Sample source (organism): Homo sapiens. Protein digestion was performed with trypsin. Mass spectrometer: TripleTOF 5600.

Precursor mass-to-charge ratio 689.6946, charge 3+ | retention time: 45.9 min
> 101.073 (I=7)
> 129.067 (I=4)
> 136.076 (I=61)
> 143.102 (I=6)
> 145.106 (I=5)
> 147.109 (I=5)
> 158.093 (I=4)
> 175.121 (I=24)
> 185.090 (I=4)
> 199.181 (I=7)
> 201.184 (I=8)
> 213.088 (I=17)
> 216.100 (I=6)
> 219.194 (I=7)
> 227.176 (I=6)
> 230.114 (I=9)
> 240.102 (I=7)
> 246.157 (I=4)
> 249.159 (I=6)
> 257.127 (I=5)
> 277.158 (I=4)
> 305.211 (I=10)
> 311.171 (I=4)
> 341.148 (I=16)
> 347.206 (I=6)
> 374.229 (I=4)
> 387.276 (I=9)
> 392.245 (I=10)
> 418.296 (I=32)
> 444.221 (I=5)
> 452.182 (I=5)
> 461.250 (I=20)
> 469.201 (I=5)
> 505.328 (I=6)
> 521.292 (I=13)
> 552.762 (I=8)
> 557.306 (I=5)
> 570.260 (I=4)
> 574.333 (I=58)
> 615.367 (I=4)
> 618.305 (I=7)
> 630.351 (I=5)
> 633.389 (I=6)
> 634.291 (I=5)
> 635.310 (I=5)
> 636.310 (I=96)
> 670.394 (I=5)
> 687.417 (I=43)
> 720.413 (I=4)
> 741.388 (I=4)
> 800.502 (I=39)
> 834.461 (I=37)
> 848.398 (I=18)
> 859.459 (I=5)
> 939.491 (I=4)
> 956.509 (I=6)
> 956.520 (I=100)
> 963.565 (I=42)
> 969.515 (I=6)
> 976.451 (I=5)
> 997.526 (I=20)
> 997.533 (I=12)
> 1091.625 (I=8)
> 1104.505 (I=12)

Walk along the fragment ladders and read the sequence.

Precursor neutral mass is 2066.062 Da (m/z 689.6946, charge state 3+).

Take water plus a proton (19.018) as the start and read the y series from the C-terminus:
y1 175.121: +156.103 = R
y2 246.157: +71.036 = A
y3 347.206: +101.049 = T
y4 461.250: +114.044 = N
y5 574.333: +113.083 = L/I
y6 687.417: +113.084 = L/I
y7 800.502: +113.085 = L/I
y8 963.565: +163.063 = Y
y9 1091.625: +128.060 = Q
Final y -> MH+: 975.44 = an unassigned stretch

Reading from the N-terminal end, the b series starts at a proton (1.007):
b1 392.245: +391.238 = S with the terminal +304.21
b2 521.292: +129.047 = E
b3 636.310: +115.018 = D
b5 848.398: +212.088 = maybe D + P; order not shown
b6 976.451: +128.053 = Q
b7 1104.505: +128.054 = Q

That gives [iTRAQ8plex]-SED[212.088]QQYLLLNTAR; these steps do not settle the rest. Each L may be isoleucine.

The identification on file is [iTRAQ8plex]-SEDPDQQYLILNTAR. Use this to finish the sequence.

PD accounts for the 212.088 gap (calc. 212.080).
Whole peptide: calculated 2066.059 Da, measured 2066.062.

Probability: 99%
Annotation: 101.073: imm. Q; 136.076: imm. Y; 158.093: y1-NH3; 175.121: y1; 199.181: internal-LI-CO; 213.088: internal-DP; 216.100: internal-NT; 227.176: internal-LI; 246.157: y2; 249.159: internal-YL-CO; 257.127: internal-QQ; 277.158: internal-YL; 305.211: cleaved tag; 341.148: internal-PDQ; 347.206: y3; 392.245: b1; 444.221: y4-NH3; 461.250: y4; 521.292: b2; 557.306: y5-NH3; 574.333: y5; 618.305: b3-H2O; 636.310: b3; 670.394: y6-NH3; 687.417: y6; 800.502: y7; 848.398: b5; 963.565: y8; 976.451: b6; 1091.625: y9; 1104.505: b7